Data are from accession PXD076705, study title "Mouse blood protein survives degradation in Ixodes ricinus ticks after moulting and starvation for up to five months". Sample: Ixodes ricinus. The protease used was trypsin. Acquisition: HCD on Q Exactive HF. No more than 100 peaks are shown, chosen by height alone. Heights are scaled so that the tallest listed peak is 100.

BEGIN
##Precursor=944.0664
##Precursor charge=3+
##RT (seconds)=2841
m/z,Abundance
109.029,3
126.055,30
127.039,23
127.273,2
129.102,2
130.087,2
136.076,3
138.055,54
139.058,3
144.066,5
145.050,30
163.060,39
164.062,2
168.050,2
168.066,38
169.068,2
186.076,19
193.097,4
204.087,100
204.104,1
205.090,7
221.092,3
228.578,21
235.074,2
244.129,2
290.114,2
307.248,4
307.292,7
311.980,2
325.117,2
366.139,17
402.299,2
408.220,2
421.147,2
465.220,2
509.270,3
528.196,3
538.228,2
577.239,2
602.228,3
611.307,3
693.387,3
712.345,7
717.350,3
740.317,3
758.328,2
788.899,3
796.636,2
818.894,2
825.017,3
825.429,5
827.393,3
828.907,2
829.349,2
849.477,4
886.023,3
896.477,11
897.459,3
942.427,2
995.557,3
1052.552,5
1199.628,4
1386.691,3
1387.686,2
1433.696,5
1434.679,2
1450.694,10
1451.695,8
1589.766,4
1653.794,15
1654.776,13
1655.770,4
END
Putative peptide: GYSM[Oxidation]FGVALTFN[Glycan:HexNAc2Hex6]K at M+1
Match probability: 0.90
PTMs: oxidation on M4 and an N-glycan of composition HexNAc2Hex6 on N12 | Cleavages seen: 6 of 12 | Precursor neutral mass: 2829.177 Da (M+1 peak) | Stretches of unproven order: G1-Y2, S3-F5, G6-V7, F11-K13
What each peak is: [(129.102, "y1-H2O"), (130.087, "y1-NH3"), (136.076, "imm(Y)"), (138.055, "ox HexNAc fragment"), (139.058, "ox HexNAc fragment isotope"), (144.066, "ox HexNAc fragment"), (168.066, "ox HexNAc-2H2O"), (169.068, "ox HexNAc-2H2O isotope"), (186.076, "ox HexNAc-H2O"), (193.097, "a2"), (204.087, "ox HexNAc"), (205.090, "ox HexNAc isotope"), (221.092, "b2"), (235.074, "int. SM[Oxidation]"), (244.129, "y2-NH3"), (290.114, "b3-H2O"), (366.139, "ox HexHexNAc"), (408.220, "y3"), (509.270, "y4"), (528.196, "ox Hex2HexNAc"), (538.228, "b5-CH4SO"), (602.228, "b5"), (693.387, "y6"), (740.317, "b7-H2O"), (758.328, "b7"), (827.393, "Y1 2+"), (829.349, "b8"), (849.477, "y8"), (942.427, "b9"), (1450.694, "Y0"), (1451.695, "Y0 isotope"), (1653.794, "Y1")]